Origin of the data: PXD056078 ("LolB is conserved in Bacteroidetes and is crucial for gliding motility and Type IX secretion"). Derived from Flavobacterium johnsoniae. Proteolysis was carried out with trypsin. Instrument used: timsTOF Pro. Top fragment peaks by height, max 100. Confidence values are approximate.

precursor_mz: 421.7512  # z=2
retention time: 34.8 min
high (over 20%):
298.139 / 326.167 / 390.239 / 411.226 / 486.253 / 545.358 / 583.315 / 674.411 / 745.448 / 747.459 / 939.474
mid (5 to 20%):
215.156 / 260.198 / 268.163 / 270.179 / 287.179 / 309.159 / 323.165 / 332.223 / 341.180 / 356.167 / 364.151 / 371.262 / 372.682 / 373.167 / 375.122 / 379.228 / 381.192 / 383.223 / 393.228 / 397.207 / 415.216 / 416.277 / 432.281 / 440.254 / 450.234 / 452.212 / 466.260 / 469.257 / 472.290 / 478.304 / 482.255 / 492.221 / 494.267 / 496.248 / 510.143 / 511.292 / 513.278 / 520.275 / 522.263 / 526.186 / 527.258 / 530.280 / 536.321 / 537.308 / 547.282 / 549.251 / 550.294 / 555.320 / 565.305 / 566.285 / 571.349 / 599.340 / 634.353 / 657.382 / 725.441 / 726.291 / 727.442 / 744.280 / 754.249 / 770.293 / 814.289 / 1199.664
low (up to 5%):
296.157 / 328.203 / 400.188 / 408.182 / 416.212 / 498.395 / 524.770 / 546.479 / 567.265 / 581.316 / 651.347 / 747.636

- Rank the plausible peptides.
  PAEITALK
Posterior probability: 0.98

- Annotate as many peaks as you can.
  260.198 → y2
432.281 → y4
545.358 → y5
674.411 → y6
745.448 → y7
298.139 → b3
411.226 → b4
583.315 → b6
657.382 → y6-NH3
727.442 → y7-H2O
494.267 → b5-H2O
565.305 → b6-H2O
555.320 → a6

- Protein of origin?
  PrcB C-terminal (SAMN05444388_10351, A0A1M5KFK6), residues 219 to 226.

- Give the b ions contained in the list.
  b3, b4 and b6.

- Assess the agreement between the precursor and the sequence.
  Computed m/z 421.7527, giving -3.6 ppm error.